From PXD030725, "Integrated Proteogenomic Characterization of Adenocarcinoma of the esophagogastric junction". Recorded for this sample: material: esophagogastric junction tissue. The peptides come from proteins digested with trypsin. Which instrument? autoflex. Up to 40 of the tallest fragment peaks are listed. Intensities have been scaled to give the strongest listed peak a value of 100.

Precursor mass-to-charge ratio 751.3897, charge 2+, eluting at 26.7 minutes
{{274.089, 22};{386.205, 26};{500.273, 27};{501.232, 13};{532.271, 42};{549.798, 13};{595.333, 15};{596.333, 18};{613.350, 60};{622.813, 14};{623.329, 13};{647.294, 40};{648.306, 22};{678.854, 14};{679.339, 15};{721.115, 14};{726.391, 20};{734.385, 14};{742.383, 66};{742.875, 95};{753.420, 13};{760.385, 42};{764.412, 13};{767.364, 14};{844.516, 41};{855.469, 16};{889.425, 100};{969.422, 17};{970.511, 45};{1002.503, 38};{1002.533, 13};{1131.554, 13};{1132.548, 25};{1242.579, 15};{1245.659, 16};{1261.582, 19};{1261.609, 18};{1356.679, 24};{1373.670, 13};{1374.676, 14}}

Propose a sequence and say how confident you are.
KLEELELDEQQK
Chance of being right: 99%

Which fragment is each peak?
386.21 y3-NH3
500.27 b4
532.27 y4
596.33 b5-NH3
613.35 b5
647.29 y5
742.38 parent-H2O(2+)
742.88 parent-NH3(2+)
760.39 y6
855.47 b7
889.43 y7
970.51 b8
1002.50 y8
1131.55 y9
1242.58 y10-H2O
1356.68 y11-NH3
1373.67 y11
1374.68 y11+i

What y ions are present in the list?
y4, y5, y6, y7, y8, y9 and y11.

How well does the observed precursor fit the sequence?
The expected m/z is 751.3909, making the error -1.5 ppm.

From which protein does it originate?
Dual specificity mitogen-activated protein kinase kinase 2 (MAP2K2, P36507), residues 40 to 51.

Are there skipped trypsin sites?
n = 1; after K1.